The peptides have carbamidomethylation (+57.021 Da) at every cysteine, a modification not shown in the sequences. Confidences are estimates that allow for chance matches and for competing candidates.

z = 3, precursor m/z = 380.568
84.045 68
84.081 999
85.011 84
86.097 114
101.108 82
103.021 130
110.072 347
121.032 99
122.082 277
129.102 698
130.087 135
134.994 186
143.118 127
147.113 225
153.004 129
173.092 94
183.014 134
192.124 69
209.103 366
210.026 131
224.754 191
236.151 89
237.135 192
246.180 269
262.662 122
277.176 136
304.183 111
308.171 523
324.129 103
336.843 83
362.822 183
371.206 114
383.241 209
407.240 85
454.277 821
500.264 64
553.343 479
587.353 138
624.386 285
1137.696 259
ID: KKSATAVAHVK (confidence 99%)
Modified residues: none
Elemental formula: C50H90N16O14
Cleavages seen: 7 of 10
Source protein: Small ribosomal subunit protein uS9A (RPS16A, P0CX51)
Observed mass: 1138.682 Da
Order not shown by the fragments: S3-T5
Fragment ions: 147.113 y1 | 246.180 y2 | 383.241 y3 | 192.124 y3^2 | 454.277 y4 | 553.343 y5 | 277.176 y5^2 | 624.386 y6 | 129.102 b2^2 | 587.353 b6 | 130.087 y1-NH3 | 304.183 y6-NH3^2 | 101.108 a1 | 173.092 AT internal | 209.103 AH internal | 237.135 HV internal | 308.171 VAH internal | 407.240 VAHV internal | 84.081 imm K-NH3 | 110.072 imm H

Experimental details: Species listed for the study: Chlamydomonas reinhardtii and Saccharomyces cerevisiae. The study asks how the ER membrane protein Ema19 affects the fate of mitochondrial precursor proteins that fail to be imported in yeast. Recorded for this sample: material: cell lysate; medium: full medium with 2% glucose; extract: GFP-Trap co-immunoprecipitation, on-bead tryptic digest. Proteolysis: trypsin. Instrument: Q Exactive HF. Peaks come from MaxQuant's processed lists, in which most multiply charged fragments are given as 1+.